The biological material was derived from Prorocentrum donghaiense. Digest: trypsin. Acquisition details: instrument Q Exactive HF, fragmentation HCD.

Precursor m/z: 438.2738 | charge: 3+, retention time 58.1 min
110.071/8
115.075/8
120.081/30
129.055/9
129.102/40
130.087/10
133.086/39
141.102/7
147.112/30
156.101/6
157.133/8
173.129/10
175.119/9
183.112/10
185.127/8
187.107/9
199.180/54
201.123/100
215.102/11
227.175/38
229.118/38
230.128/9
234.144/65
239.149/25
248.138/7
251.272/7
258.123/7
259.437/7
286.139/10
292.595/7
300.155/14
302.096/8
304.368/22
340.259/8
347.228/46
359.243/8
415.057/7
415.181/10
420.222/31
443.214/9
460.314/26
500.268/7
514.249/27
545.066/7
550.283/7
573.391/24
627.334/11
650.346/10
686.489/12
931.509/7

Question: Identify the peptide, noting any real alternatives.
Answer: DLVDALLLIISK (secure)

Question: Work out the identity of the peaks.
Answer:
129.102	y1-H2O
130.087	y1-NH3
147.112	y1
157.133	int(AL-CO)
185.127	int(AL)
187.107	int(VD-CO)
199.180	int(LL-CO)
201.123	a2
215.102	int(VD)
227.175	int(LL)
229.118	b2
234.144	y2
286.139	int(VDA)
300.155	int(DAL)
340.259	int(LLL)
347.228	y3
443.214	b4
460.314	y4
514.249	b5
573.391	y5
627.334	b6

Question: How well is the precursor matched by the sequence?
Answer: Expected m/z 438.2744; deviation -1.4 ppm.